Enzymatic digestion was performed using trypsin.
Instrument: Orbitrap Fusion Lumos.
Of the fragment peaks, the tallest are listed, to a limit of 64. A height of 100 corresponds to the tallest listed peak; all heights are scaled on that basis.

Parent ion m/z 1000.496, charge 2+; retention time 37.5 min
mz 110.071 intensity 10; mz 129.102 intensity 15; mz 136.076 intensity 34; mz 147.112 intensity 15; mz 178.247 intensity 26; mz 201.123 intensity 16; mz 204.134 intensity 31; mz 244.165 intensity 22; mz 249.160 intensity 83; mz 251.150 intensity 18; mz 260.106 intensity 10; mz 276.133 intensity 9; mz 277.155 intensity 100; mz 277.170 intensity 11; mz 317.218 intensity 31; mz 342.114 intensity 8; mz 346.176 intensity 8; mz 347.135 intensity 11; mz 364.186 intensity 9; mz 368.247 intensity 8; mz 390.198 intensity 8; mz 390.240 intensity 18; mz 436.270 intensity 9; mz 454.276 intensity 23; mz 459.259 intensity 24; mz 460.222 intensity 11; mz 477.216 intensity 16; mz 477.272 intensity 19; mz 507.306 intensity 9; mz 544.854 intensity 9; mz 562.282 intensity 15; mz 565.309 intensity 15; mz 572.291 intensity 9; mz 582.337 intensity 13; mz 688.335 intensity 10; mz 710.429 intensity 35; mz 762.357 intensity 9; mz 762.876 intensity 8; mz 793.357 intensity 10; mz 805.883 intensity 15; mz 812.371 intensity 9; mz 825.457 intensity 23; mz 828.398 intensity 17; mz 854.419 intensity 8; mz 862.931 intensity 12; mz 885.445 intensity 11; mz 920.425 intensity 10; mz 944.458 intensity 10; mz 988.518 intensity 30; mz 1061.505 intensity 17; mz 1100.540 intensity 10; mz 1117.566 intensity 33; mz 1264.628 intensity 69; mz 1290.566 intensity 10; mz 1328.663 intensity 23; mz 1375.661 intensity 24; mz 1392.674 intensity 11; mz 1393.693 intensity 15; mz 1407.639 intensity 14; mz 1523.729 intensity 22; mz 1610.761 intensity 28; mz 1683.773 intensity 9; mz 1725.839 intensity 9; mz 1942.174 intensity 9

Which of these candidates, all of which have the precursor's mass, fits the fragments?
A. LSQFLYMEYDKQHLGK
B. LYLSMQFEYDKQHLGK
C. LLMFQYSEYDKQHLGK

B fits best.

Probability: 0.99
Peak labels:
b2 277.155
a2 249.160
y10 1264.628
y6 710.429
imm(Y) 136.076
y9 1117.566
y2 204.134
y3 317.218
y8 988.518
y13 1610.761
b4-H2O 459.259
y11-NH3 1375.661
y7 825.457
y4 454.276
y12 1523.729
b4 477.272
b3 390.240
internal-HL 251.150
internal-LS 201.123
y1 147.112
y5-NH3 565.309
y1-H2O 129.102
y13++ 805.883
y5 582.337
internal-SMQ 347.135
internal-LSMQ 460.222
internal-MQ 260.106
y9-NH3 1100.540
y11-NH3++ 688.335
imm(H) 110.071
b10 1290.566
internal-KQHL 507.306
internal-QF 276.133
b13 1683.773
internal-YLS 364.186
internal-YLS-H2O 346.176